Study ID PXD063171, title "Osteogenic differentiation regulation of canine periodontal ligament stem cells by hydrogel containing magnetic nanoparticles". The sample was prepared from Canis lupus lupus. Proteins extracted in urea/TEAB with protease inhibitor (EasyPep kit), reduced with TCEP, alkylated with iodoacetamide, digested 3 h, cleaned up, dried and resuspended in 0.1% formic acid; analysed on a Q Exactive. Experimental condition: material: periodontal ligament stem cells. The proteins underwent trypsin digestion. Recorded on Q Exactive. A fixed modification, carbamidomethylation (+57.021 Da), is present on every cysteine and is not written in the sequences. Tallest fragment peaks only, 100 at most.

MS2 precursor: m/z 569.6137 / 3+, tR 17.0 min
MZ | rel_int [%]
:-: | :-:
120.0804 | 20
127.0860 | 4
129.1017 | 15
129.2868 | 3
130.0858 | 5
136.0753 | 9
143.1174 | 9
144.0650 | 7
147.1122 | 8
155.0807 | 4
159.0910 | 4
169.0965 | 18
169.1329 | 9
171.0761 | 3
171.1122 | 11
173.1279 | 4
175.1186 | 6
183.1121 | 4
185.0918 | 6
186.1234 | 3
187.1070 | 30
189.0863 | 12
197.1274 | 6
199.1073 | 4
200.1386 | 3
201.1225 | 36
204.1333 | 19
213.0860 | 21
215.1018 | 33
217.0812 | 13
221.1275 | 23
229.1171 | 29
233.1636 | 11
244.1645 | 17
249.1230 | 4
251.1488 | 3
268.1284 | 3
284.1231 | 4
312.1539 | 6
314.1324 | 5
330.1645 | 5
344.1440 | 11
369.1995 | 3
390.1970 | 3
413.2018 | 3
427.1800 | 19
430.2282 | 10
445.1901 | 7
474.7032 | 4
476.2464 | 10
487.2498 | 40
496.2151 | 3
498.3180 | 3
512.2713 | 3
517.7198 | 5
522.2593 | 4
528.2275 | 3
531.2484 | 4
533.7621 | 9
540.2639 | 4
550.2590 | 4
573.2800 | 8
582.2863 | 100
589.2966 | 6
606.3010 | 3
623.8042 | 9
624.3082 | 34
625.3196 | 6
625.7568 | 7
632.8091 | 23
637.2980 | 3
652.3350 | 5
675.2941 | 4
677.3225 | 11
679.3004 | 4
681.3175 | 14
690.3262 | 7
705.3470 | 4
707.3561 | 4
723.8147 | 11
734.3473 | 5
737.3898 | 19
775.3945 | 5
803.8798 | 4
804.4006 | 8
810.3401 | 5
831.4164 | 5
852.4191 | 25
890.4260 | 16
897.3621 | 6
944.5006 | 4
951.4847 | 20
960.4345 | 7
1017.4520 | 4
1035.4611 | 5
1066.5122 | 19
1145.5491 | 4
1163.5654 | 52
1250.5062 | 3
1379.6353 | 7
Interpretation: VDIDTPDVDIHGPEGK 99%
Mods: none
Formula: C73H115N19O28
Error: +2.0 ppm
Explained intensity: 69%
Backbone bonds with an ion: 13 of 15
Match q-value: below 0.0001
Neutral mass: 1705.819 Da
Peaks accounted for:
m/z 147.1122: y(1)
m/z 204.1333: y(2)
m/z 430.2282: y(4)
m/z 487.2498: y(5)
m/z 624.3082: y(6)
m/z 737.3898: y(7)
m/z 369.1995: y(7)^2
m/z 852.4191: y(8)
m/z 951.4847: y(9)
m/z 476.2464: y(9)^2
m/z 1066.5122: y(10)
m/z 533.7621: y(10)^2
m/z 1163.5654: y(11)
m/z 582.2863: y(11)^2
m/z 632.8091: y(12)^2
m/z 1379.6353: y(13)
m/z 690.3262: y(13)^2
m/z 215.1018: b(2)
m/z 129.1017: y(1)-18
m/z 130.0858: y(1)-17
m/z 186.1234: y(2)-18
m/z 413.2018: y(4)-17
m/z 606.3010: y(6)-18
m/z 1145.5491: y(11)-18
m/z 573.2800: y(11)-18^2
m/z 623.8042: y(12)-18^2
m/z 681.3175: y(13)-18^2
m/z 187.1070: a(2)
m/z 127.0860: int. GP-28
m/z 155.0807: int. GP
m/z 171.1122: int. TP-28
m/z 185.0918: int. PD-28
m/z 189.0863: int. DT-28
m/z 199.1073: int. TP
m/z 201.1225: int. DI-28
m/z 213.0860: int. PD
m/z 217.0812: int. DT
m/z 229.1171: int. DI
m/z 251.1488: int. IH
m/z 284.1231: int. GPE
m/z 312.1539: int. PDV
m/z 314.1324: int. DTP
m/z 330.1645: int. IDT
m/z 344.1440: int. DID
m/z 427.1800: int. PDVD
m/z 445.1901: int. DIDT
m/z 540.2639: int. PDVDI
m/z 677.3225: int. PDVDIH